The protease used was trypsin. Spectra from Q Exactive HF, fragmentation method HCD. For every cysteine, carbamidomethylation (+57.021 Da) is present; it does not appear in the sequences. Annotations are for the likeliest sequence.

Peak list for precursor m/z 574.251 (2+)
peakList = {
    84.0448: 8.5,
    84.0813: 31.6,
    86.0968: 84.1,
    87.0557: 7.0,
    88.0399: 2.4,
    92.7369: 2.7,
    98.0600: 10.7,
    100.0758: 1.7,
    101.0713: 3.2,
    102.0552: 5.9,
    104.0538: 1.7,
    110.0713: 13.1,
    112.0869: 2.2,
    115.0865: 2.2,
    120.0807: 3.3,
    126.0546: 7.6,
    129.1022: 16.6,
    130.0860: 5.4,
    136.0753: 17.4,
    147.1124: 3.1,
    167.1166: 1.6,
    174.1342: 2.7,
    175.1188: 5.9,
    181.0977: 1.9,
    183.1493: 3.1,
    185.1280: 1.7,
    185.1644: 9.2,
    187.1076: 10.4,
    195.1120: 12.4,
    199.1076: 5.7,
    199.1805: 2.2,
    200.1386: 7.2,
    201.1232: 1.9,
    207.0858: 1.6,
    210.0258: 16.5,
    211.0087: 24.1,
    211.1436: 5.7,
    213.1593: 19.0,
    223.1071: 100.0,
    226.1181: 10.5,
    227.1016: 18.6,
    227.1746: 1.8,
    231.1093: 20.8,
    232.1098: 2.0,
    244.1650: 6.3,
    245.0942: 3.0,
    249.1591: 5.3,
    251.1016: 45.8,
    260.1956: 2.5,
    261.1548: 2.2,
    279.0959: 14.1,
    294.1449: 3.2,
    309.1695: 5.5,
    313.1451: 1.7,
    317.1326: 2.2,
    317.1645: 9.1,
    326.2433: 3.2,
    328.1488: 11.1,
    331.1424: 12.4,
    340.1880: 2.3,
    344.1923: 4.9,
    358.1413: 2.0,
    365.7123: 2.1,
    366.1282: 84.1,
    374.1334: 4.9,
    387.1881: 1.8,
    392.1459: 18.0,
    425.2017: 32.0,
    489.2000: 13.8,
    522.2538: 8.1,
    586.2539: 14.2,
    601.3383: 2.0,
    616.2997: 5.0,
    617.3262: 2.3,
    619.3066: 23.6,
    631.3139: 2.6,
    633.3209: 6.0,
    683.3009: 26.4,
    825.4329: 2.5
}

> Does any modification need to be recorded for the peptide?
Yes, it bears oxidation on M9.

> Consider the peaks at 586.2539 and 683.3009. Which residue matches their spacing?
The gap amounts to 97.0470; the matching residue is proline (P) at residue mass 97.0528.

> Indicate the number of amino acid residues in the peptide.
A total of 10 residues.

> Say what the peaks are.
  392.15 y(3)
  489.20 y(4)
  586.25 y(5)
  683.30 y(6)
  251.10 b(2)
  366.13 b(3)
  328.15 y(3)-CH4SO
  374.13 y(3)-H2O
  425.20 y(4)-CH4SO
  522.25 y(5)-CH4SO
  619.31 y(6)-CH4SO
  223.11 a(2)
  84.04 immonium E-H2O
  88.04 immonium D
  102.06 immonium E
  104.05 immonium M
  136.08 immonium Y

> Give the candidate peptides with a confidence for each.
{"SYDVPPPPM(+15.99)E": "85%", "SYDVPPPP(+15.99)ME": "10%"}

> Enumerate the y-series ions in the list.
y3, y4, y5 and y6.

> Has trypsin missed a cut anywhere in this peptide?
No.